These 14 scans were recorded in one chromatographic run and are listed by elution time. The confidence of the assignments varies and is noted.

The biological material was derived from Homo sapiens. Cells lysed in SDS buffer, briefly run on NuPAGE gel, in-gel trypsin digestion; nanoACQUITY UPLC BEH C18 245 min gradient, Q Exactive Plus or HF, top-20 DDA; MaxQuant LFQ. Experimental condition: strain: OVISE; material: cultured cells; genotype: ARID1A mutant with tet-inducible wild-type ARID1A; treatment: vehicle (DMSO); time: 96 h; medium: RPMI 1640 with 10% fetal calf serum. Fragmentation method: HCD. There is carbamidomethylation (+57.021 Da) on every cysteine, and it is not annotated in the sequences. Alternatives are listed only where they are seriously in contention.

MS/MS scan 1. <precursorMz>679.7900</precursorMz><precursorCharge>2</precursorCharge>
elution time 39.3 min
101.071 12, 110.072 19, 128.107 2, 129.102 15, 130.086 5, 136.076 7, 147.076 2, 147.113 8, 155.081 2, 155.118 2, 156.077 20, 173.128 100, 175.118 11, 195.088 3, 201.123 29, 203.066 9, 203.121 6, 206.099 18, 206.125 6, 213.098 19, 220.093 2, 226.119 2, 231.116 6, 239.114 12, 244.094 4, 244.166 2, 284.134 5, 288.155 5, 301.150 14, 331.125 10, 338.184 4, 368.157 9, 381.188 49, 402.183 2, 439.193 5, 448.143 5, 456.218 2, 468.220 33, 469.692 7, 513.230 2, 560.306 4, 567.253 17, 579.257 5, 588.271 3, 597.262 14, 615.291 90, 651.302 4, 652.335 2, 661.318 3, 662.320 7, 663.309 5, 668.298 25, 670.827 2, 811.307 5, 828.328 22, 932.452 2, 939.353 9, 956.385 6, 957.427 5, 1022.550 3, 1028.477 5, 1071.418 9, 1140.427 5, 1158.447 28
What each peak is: 156.077 y1 | 213.098 y2 | 284.134 y3 | 381.188 y4 | 468.220 y5 | 597.262 y6 | 668.298 y7 | 828.328 y8 | 956.385 y9 | 1071.418 y10 | 1158.447 y11 | 201.123 b2 | 288.155 b3 | 195.088 y2-H2O | 579.257 y6-H2O | 939.353 y9-NH3 | 469.692 y9-H2O++ | 1140.427 y11-H2O | 513.230 b5-H2O | 173.128 a2 | 203.066 internal SD | 226.119 internal PAG | 244.094 internal DQ | 331.125 internal SDQ | 101.071 imm Q | 110.072 imm H
Ranking:
#1 SISDQCAESPAGH 99%
Explained intensity: 60%
Protein: Sphingomyelin phosphodiesterase 4 (SMPD4, Q9NXE4)
Organism: Homo sapiens

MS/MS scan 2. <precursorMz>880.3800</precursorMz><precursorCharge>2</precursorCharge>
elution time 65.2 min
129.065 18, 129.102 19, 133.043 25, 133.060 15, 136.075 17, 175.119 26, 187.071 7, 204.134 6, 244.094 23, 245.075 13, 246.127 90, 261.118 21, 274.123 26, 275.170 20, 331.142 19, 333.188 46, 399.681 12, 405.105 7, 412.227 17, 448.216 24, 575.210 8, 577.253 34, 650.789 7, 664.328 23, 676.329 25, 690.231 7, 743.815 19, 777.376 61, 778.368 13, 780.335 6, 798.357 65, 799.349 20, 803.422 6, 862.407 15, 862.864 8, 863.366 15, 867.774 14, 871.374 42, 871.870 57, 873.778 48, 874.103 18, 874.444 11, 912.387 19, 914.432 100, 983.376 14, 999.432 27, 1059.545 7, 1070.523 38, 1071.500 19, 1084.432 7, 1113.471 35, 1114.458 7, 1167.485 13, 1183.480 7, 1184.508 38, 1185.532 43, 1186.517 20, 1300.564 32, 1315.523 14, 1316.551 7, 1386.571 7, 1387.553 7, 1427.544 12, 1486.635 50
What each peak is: 175.119 y1 | 333.188 y3 | 448.216 y4 | 577.253 y5 | 676.329 y6 | 777.376 y7 | 914.432 y8 | 1070.523 y10 | 1185.532 y11 | 1300.564 y12 | 650.789 y12++ | 1486.635 y14 | 743.815 y14++ | 274.123 b2 | 331.142 b3 | 575.210 b5 | 690.231 b6 | 983.376 b9 | 1084.432 b10 | 133.043 a1 | 246.127 a2 | 871.374 precursor-H2O++ | 871.870 precursor-NH3++ | 187.071 internal GE | 245.075 internal ED
Ranking:
#1 CLGEDDGVHTVEDASR 99%
Explained intensity: 55%
Protein: Epidermal growth factor receptor kinase substrate 8-like protein 1 (EPS8L1, Q8TE68)
Organism: Homo sapiens
Another precursor seems to contribute: GADCTEDVDECAMANSNPCEHAGK (3+, m/z 880.00): 129.065 b2 | 204.134 y2 | 275.170 y3 | 412.227 y4 | 798.357 y7 | 999.432 y9 | 1113.471 y10 | 1184.508 y11

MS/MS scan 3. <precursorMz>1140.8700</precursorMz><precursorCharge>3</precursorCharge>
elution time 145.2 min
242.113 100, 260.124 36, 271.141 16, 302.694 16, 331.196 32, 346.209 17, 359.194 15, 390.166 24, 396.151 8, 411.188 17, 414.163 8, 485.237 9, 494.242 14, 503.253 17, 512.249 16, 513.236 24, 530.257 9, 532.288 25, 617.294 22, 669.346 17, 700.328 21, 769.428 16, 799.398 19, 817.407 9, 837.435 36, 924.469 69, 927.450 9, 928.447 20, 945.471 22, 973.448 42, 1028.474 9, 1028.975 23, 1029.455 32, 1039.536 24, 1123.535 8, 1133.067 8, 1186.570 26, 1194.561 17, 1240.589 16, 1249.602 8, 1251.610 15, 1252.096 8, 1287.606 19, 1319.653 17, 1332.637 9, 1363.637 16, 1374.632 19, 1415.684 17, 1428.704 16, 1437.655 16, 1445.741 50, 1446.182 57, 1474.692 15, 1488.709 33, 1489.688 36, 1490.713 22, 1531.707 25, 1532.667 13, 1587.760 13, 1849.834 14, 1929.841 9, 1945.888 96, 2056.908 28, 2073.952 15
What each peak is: 346.209 y3 | 532.288 y4 | 669.346 y5 | 837.435 y7 | 924.469 y8 | 1186.570 y10 | 1287.606 y11 | 1374.632 y12 | 1488.709 y13 | 1587.760 y14 | 1945.888 y17 | 973.448 y17++ | 2073.952 y18 | 1194.561 y21++ | 1332.637 y23++ | 260.124 b3 | 359.194 b4 | 530.257 b6 | 2056.908 y18-NH3 | 1028.474 y18-H2O++ | 1028.975 y18-NH3++ | 242.113 b3-H2O | 512.249 b6-H2O | 513.236 b6-NH3 | 331.196 a4 | 271.141 internal VGN | 390.166 internal PEY | 503.253 internal PEYL | 617.294 internal PEYLN
Ranking:
#1 STAVGNPEYLNTVQPTCVNSTFDSPAHWAQK at M+1 55%
#2 STAVGNPEYLN(+0.98)TVQPTCVNSTFDSPAHWAQK 30%
#3 STAVGNPEYLNTVQ(+0.98)PTCVNSTFDSPAHWAQK 5%
Protein: Epidermal growth factor receptor (EGFR, P00533)
Organism: Homo sapiens

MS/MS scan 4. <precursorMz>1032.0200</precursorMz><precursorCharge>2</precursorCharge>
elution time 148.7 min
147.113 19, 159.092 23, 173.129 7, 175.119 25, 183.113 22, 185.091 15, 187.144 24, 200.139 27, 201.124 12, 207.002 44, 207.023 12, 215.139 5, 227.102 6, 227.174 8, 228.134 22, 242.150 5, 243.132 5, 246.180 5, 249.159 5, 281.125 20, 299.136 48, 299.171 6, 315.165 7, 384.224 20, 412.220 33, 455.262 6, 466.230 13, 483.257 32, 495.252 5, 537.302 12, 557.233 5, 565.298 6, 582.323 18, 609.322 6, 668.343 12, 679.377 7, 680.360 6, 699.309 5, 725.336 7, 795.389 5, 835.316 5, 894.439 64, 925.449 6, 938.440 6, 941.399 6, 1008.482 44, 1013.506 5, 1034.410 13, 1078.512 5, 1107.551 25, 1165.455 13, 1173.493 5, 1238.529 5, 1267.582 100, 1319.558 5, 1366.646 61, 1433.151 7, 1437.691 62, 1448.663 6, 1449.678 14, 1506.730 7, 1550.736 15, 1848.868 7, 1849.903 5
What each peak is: 147.113 y1 | 246.180 y2 | 537.302 y4 | 668.343 y5 | 894.439 y7 | 1008.482 y8 | 1107.551 y9 | 1267.582 y10 | 1366.646 y11 | 1437.691 y12 | 215.139 b2 | 495.252 b5-H2O | 609.322 b6-NH3 | 679.377 b7-H2O | 680.360 b7-NH3 | 187.144 a2 | 185.091 internal PS | 200.139 internal NL-CO | 227.102 internal PE | 228.134 internal NL | 281.125 internal PSN-H2O | 299.136 internal PSN | 299.171 internal NLA | 315.165 internal SNL | 412.220 internal LPSN | 483.257 internal PSNLA | 582.323 internal PSNLAV
Ranking:
#1 TLPSNLAVCVNPEMQYVK 99%
Explained intensity: 65%
Protein: Isoleucine--tRNA ligase, cytoplasmic (IARS1, P41252)
Organism: Homo sapiens

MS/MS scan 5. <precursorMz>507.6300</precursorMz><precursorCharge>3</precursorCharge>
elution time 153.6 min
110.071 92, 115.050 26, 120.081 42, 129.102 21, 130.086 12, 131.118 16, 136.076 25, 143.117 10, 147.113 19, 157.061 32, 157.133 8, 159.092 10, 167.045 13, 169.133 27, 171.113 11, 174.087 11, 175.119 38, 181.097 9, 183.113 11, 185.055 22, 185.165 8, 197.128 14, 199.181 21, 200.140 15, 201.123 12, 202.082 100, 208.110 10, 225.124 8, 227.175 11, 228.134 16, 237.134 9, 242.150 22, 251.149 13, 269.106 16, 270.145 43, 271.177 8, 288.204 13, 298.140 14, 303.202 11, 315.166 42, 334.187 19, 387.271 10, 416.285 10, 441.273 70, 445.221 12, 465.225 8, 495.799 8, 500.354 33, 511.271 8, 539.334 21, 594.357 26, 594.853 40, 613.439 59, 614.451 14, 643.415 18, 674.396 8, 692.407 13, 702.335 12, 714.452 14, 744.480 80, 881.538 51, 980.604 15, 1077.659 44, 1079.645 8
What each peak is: 175.119 y1 | 288.204 y2 | 387.271 y3 | 500.354 y4 | 613.439 y5 | 744.480 y6 | 881.538 y7 | 441.273 y7++ | 980.604 y8 | 1077.659 y9 | 539.334 y9++ | 202.082 b2 | 315.166 b3 | 271.177 y2-NH3 | 594.853 y10-NH3++ | 185.055 b2-NH3 | 298.140 b3-NH3 | 445.221 b8-H2O++ | 174.087 a2 | 169.133 internal PV-CO | 197.128 internal PV | 199.181 internal IL-CO | 200.140 internal NL-CO | 227.175 internal IL | 228.134 internal NL | 237.134 internal VH | 242.150 internal LQ | 269.106 internal HM | 334.187 internal PVH | 465.225 internal PVHM | 110.071 imm H
Ranking:
#1 SNLQPVHMILVLR at M+1 85%
Explained intensity: 65%
Protein: Coatomer subunit alpha (COPA, P53621)
Organism: Homo sapiens

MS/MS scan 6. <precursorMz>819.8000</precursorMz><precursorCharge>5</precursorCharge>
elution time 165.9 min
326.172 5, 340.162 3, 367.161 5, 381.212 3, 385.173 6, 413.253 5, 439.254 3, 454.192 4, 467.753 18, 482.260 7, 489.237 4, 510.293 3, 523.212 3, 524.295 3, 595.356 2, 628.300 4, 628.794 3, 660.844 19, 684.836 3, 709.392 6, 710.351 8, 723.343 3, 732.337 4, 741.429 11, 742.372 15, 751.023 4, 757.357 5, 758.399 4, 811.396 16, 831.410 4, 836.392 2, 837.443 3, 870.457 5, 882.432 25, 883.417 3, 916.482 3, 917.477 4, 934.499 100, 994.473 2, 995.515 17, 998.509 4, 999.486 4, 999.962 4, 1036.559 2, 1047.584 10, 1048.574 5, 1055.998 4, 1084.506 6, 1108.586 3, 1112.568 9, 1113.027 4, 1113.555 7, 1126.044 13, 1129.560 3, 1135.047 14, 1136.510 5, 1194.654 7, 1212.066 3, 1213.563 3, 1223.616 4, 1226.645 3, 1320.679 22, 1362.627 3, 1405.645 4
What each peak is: 381.212 y3 | 482.260 y4 | 595.356 y5 | 709.392 y6 | 837.443 y7 | 934.499 y8 | 467.753 y8++ | 1047.584 y9 | 524.295 y9++ | 1194.654 y10 | 836.392 y14++ | 732.337 b7 | 831.410 b8 | 994.473 b9 | 628.300 b12++ | 684.836 b13++ | 999.486 b18++ | 1055.998 b19++ | 1084.506 b20++ | 723.343 b20+++ | 1135.047 b21++ | 1212.066 b23++ | 916.482 y8-H2O | 917.477 y8-NH3 | 1126.044 b21-H2O++ | 340.162 internal PQN | 385.173 internal PGTE
Ranking:
#1 AISHEGHVYGFGLSNYHQLGTPGTESCFIPQNLTSFK at M+1 90%
Explained intensity: 49%
Protein: Regulator of chromosome condensation (RCC1, P18754)
Organism: Homo sapiens

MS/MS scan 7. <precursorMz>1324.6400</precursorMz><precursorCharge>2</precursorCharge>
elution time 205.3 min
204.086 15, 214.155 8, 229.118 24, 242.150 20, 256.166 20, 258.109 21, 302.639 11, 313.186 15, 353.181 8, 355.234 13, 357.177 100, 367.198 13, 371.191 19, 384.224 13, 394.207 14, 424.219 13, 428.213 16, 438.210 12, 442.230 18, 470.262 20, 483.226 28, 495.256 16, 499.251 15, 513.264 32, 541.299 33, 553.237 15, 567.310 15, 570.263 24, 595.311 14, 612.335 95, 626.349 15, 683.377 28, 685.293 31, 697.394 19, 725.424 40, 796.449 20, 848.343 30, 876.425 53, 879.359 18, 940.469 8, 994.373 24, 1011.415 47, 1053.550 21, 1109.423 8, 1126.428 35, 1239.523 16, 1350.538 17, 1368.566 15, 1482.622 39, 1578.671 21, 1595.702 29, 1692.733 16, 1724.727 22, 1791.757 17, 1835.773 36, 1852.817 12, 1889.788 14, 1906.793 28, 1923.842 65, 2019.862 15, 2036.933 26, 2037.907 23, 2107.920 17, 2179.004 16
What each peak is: 483.226 y4 | 570.263 y5 | 685.293 y6 | 848.343 y7 | 1011.415 y8 | 1126.428 y9 | 1239.523 y10 | 1368.566 y11 | 1482.622 y12 | 1595.702 y13 | 1724.727 y14 | 1852.817 y15 | 1923.842 y16 | 2036.933 y17 | 2107.920 y18 | 2179.004 y19 | 229.118 b2 | 357.177 b3 | 470.262 b4 | 541.299 b5 | 612.335 b6 | 725.424 b7 | 796.449 b8 | 1053.550 b10 | 553.237 y5-NH3 | 994.373 y8-NH3 | 1109.423 y9-NH3 | 1350.538 y11-H2O | 1578.671 y13-NH3 | 1835.773 y15-NH3 | 1906.793 y16-NH3 | 2019.862 y17-NH3 | 595.311 b6-NH3 | 214.155 internal QI-CO | 242.150 internal QI | 256.166 internal IAA | 258.109 internal EQ | 313.186 internal QIA | 353.181 internal EQI-H2O | 371.191 internal EQI | 384.224 internal QIAA | 438.210 internal SHNV | 442.230 internal EQIA
Ranking:
#1 VEQIAAIAQELNELDYYDSHNVN 90%
Explained intensity: 75%
Protein: Alpha-actinin-4 (ACTN4, O43707)
Organism: Homo sapiens

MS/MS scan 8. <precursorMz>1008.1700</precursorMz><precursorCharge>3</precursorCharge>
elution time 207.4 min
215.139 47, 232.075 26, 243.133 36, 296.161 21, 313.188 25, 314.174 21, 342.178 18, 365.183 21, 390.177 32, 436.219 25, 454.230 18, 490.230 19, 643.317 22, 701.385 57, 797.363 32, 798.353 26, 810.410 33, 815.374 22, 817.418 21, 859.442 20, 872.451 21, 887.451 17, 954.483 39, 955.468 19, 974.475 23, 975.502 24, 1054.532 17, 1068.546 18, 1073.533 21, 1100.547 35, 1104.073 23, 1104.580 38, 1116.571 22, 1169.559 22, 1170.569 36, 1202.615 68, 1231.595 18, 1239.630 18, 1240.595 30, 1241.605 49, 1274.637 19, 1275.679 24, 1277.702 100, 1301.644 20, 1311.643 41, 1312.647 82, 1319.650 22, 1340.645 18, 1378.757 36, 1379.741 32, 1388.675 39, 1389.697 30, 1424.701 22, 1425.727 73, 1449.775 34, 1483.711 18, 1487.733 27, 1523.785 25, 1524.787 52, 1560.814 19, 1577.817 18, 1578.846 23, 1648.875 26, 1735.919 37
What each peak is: 390.177 y3 | 817.418 y8 | 954.483 y9 | 1277.702 y12 | 1378.757 y13 | 1449.775 y14 | 1577.817 y15 | 1648.875 y16 | 1735.919 y17 | 1068.546 y21++ | 1104.073 y22++ | 1274.637 y26++ | 243.133 b2 | 314.174 b3 | 815.374 b8 | 1560.814 y15-NH3 | 859.442 y17-H2O++ | 296.161 b3-H2O | 797.363 b8-H2O | 798.353 b8-NH3 | 215.139 a2 | 342.178 internal AGNV | 1104.580 y22++ 13C
Ranking:
#1 ELACAGNVADATLSAQATPLLHALTAAHAY at M+1 60%
#2 ELACAGN(+0.98)VADATLSAQATPLLHALTAAHAY 30%
Protein: E3 ubiquitin-protein ligase HUWE1 (HUWE1, Q7Z6Z7)
Organism: Homo sapiens

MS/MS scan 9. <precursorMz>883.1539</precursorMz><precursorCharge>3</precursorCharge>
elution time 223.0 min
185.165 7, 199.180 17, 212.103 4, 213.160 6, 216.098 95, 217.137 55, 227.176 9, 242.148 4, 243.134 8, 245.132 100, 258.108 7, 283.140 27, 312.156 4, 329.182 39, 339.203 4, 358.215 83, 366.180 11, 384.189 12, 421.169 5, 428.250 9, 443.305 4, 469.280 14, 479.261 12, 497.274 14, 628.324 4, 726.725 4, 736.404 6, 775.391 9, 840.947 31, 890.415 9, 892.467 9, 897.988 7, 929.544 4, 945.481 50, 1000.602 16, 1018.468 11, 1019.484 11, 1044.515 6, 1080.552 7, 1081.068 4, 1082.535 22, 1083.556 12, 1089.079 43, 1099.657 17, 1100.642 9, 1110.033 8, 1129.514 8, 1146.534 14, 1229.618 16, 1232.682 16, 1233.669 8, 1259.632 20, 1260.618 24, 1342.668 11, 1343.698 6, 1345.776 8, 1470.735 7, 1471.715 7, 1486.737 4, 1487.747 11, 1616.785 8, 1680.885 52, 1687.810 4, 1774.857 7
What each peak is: 945.481 y8 | 1082.535 y9 | 1229.618 y10 | 1680.885 y14 | 840.947 y14++ | 1089.079 y19++ | 245.132 b2 | 358.215 b3 | 736.404 b7-NH3 | 217.137 a2 | 199.180 internal IL-CO | 227.176 internal IL | 242.148 internal LQ | 258.108 internal QE | 283.140 internal PGQ | 339.203 internal PLQ | 384.189 internal PGQT | 497.274 internal PGQTL
Ranking:
#1 MILIPGQTLPLQLFHPQEVSMVR 90%
Explained intensity: 51%
Protein: Protein cereblon (CRBN, Q96SW2)
Organism: Homo sapiens
Another precursor seems to contribute: SQIVMLEASAENILQQDFCHAIK (3+, m/z 882.44): 216.098 b2 | 329.182 b3 | 428.250 b4 | 628.324 y5 | 775.391 y6 | 890.415 y7 | 1146.534 y9 | 1486.737 y12

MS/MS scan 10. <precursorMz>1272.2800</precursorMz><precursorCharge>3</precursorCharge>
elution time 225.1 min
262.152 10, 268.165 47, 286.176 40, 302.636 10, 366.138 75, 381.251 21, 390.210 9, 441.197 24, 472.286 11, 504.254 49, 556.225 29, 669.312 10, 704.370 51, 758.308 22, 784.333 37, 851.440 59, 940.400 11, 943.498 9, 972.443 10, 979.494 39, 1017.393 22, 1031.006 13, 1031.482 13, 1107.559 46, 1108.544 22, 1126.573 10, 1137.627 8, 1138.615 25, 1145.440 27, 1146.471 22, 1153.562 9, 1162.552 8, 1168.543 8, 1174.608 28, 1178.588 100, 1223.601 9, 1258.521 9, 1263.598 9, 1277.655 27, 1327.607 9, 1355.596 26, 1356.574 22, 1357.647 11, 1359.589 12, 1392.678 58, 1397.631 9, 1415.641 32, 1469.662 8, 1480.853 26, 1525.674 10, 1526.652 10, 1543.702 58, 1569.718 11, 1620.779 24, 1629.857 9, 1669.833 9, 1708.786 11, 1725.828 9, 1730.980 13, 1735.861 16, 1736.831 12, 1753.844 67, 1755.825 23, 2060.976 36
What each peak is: 262.152 y2 | 390.210 y3 | 504.254 y4 | 704.370 y6 | 851.440 y7 | 979.494 y8 | 1107.559 y9 | 1178.588 y10 | 1277.655 y11 | 1392.678 y12 | 1620.779 y14 | 2060.976 y18 | 1031.006 y18++ | 286.176 b3 | 1153.562 b10 | 1415.641 b12 | 1543.702 b13 | 1753.844 b15 | 1755.825 y30-H2O++ | 268.165 b3-H2O | 381.251 b4-H2O | 1397.631 b12-H2O | 1525.674 b13-H2O | 1526.652 b13-NH3 | 1735.861 b15-H2O | 1736.831 b15-NH3 | 1031.482 b18-NH3++ | 441.197 internal PDLD | 556.225 internal PDLDD | 669.312 internal PDLDDI
Ranking:
#1 AITLPEEFHDFDQPLPDLDDIDVAQQFSLNQSR at M+1 90%
Explained intensity: 63%
Protein: Double-strand-break repair protein rad21 homolog (RAD21, O60216)
Organism: Homo sapiens

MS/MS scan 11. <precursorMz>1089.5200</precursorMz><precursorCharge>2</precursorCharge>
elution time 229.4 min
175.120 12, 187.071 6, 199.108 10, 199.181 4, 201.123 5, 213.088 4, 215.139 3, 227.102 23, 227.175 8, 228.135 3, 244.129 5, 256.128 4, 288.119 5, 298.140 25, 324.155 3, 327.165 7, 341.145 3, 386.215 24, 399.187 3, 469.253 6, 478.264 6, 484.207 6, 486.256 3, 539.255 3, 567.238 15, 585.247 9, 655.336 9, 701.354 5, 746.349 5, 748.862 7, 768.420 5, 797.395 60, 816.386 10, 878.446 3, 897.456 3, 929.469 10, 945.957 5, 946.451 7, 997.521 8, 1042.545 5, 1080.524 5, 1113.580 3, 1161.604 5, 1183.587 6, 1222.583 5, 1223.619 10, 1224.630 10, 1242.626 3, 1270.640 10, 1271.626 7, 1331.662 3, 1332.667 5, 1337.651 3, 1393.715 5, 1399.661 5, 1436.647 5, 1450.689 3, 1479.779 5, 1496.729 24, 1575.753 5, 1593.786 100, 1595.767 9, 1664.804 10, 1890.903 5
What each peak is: 175.120 y1 | 469.253 y3 | 655.336 y4 | 768.420 y5 | 997.521 y7 | 1183.587 y8 | 1270.640 y9 | 1399.661 y10 | 1496.729 y11 | 748.862 y11++ | 1593.786 y12 | 797.395 y12++ | 1664.804 y13 | 1890.903 y15 | 945.957 y15++ | 187.071 b2 | 288.119 b3 | 585.247 b6 | 1575.753 y12-H2O | 567.238 b6-H2O | 1080.524 precursor-H2O++ | 199.108 internal TP | 227.102 internal PE | 298.140 internal PEA | 324.155 internal PPE | 399.187 internal TPEA | 946.451 y15++ 13C
Ranking:
#1 GETPEAPPESWTQLWFFR 99%
Explained intensity: 65%
Protein: Adenosine 3'-phospho 5'-phosphosulfate transporter 1 (SLC35B2, Q8TB61)
Organism: Homo sapiens

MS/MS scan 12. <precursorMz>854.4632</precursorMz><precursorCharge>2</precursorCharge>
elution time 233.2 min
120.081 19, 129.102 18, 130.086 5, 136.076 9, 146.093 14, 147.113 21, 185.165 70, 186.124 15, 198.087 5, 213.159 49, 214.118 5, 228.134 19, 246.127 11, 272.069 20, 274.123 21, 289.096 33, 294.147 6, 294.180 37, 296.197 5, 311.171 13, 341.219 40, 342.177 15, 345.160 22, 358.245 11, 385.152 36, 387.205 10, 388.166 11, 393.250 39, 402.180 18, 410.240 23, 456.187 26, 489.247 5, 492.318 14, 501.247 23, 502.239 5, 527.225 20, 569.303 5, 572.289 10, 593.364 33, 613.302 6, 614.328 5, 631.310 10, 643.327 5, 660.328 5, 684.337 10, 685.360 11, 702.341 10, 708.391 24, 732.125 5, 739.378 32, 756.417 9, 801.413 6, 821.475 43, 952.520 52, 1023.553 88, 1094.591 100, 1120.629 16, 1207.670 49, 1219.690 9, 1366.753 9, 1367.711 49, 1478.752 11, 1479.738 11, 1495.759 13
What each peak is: 147.113 y1 | 294.180 y2 | 393.250 y3 | 492.318 y4 | 593.364 y5 | 708.391 y6 | 821.475 y7 | 952.520 y8 | 1023.553 y9 | 1094.591 y10 | 1207.670 y11 | 1367.711 y12 | 1495.759 y13 | 213.159 b2 | 341.219 b3 | 501.247 b4 | 614.328 b5 | 685.360 b6 | 756.417 b7 | 129.102 y1-H2O | 130.086 y1-NH3 | 1478.752 y13-NH3 | 739.378 b7-NH3 | 185.165 a2 | 228.134 internal VQ | 246.127 internal CL-CO | 274.123 internal CL | 289.096 internal QC | 345.160 internal CLA | 387.205 internal LAAM | 388.166 internal VQC | 402.180 internal QCL | 120.081 imm F
Ranking:
#1 IVQCLAAMLDTVVFK 99%
Explained intensity: 74%
Protein: 26S proteasome non-ATPase regulatory subunit 14 (PSMD14, O00487)
Organism: Homo sapiens

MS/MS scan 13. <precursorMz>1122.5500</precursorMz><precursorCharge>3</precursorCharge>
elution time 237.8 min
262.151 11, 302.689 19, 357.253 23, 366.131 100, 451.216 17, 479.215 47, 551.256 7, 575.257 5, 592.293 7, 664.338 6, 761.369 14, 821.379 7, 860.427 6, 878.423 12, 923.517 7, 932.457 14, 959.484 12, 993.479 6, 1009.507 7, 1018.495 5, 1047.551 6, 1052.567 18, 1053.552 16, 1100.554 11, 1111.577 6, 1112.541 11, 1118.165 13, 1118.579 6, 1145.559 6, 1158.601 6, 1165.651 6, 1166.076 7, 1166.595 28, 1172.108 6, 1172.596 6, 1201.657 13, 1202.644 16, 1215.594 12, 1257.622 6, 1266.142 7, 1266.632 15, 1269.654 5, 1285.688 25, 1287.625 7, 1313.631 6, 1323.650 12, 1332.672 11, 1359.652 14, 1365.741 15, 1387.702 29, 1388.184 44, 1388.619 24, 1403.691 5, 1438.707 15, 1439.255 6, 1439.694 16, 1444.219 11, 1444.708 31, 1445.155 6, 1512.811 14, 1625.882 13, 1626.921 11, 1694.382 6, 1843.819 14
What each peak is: 357.253 y3 | 923.517 y8 | 1052.567 y9 | 1165.651 y10 | 1100.554 y19++ | 1166.076 y20++ | 1215.594 y21++ | 1266.142 y22++ | 1323.650 y23++ | 1387.702 y25++ | 1444.219 y26++ | 366.131 b3 | 479.215 b4 | 592.293 b5 | 1257.622 y22-NH3++ | 451.216 a4
Ranking:
#1 SDYIIGADTVMNESEDLFSLIETHEAKPLK 90%
Explained intensity: 36%
Protein: Golgi reassembly-stacking protein 2 (GORASP2, Q9H8Y8)
Organism: Homo sapiens

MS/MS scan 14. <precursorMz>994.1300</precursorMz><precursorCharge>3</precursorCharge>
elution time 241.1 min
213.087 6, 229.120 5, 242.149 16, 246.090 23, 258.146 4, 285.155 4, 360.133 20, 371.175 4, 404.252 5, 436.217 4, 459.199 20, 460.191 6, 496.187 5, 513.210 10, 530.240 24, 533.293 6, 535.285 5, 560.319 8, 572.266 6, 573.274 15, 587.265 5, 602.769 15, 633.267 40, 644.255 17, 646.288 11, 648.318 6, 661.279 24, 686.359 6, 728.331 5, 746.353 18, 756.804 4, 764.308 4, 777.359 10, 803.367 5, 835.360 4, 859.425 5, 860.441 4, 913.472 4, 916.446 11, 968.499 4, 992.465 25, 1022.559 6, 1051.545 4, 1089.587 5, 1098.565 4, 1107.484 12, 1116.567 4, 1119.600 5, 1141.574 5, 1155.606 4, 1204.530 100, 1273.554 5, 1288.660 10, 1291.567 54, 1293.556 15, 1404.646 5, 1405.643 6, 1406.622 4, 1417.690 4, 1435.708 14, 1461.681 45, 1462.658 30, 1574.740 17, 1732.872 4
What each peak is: 404.252 y4 | 533.293 y5 | 648.318 y6 | 777.359 y7 | 992.465 y9 | 1107.484 y10 | 1204.530 y11 | 602.769 y11++ | 1291.567 y12 | 646.288 y12++ | 1404.646 y13 | 1461.681 y14 | 1574.740 y15 | 246.090 b2 | 360.133 b3 | 459.199 b4 | 530.240 b5 | 661.279 b6 | 1293.556 b11 | 1406.622 b12 | 258.146 y5-H2O++ | 1273.554 y12-H2O | 513.210 b5-NH3 | 644.255 b6-NH3 | 213.087 internal PD | 229.120 internal DI | 285.155 internal NVA | 633.267 internal PSWFD | 746.353 internal PSWFDI | 1405.643 y13 13C
Ranking:
#1 NMNVAMPSWFDIIGLSPDSQEDESGIK 99%
Explained intensity: 71%
Protein: Acyl-protein thioesterase 1 (LYPLA1, O75608)
Organism: Homo sapiens